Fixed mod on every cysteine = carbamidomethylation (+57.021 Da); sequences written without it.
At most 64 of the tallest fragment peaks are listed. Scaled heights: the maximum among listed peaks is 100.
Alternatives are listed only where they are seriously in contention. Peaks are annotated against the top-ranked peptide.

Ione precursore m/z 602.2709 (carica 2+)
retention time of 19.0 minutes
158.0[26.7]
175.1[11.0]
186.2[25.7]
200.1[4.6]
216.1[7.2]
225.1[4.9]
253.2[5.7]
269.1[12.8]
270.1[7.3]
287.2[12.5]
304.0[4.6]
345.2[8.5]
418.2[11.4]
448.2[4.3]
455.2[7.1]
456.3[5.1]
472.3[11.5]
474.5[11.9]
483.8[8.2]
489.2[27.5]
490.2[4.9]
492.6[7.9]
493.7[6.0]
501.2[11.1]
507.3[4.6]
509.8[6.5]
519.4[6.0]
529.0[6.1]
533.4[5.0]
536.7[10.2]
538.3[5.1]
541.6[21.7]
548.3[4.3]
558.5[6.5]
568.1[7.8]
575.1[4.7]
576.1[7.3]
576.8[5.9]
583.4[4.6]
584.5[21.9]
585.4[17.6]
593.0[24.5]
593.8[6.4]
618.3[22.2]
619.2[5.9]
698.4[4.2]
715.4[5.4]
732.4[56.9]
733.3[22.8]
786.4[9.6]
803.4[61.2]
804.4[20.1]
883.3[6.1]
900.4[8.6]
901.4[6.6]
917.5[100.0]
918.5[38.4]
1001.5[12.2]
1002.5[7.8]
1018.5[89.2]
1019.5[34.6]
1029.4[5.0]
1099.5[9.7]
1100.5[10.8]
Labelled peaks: 917.5 (y8), 1018.5 (y9), 803.4 (y7), 732.4 (y6), 918.5 (y8 isotope), 1019.5 (y9 isotope), 489.2 (y4), 158.0 (a2 or y1-17), 186.2 (b2), 733.3 (y6 isotope), 618.3 (y5), 804.4 (y7 isotope), 269.1 (b3-18), 287.2 (b3), 1001.5 (y9-17 or a10), 472.3 (b5), 418.2 (y3), 175.1 (y1), 786.4 (b8), 900.4 (b9), 455.2 (b5-17), 509.8 (y9^2), 883.3 (b9-17), 619.2 (y5 isotope), 1029.4 (b10), 490.2 (y4 isotope), 304.0 (y2), 698.4 (b7-17)
Candidate sequences: {"NATNANEANER": 0.99}
Monoisotopic mass: 1202.5276 Da
Error: -0.3 ppm
Explained intensity: 68%
Bonds covered: 9 of 10
Neutral mass: 1202.527 Da
Order taken from the database: N1-A2

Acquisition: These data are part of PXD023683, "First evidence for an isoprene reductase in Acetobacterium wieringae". Experimental condition: organism: enrichment culture (Acetobacterium wieringae and Comamonas sp.); material: cells; medium: H2/bicarbonate minimal medium; treatment: isoprene; time: 10 days. The digest was prepared with trypsin. The instrument was Orbitrap Fusion Lumos, and the fragmentation method was HCD. Fragment tolerance: 0.5 m/z.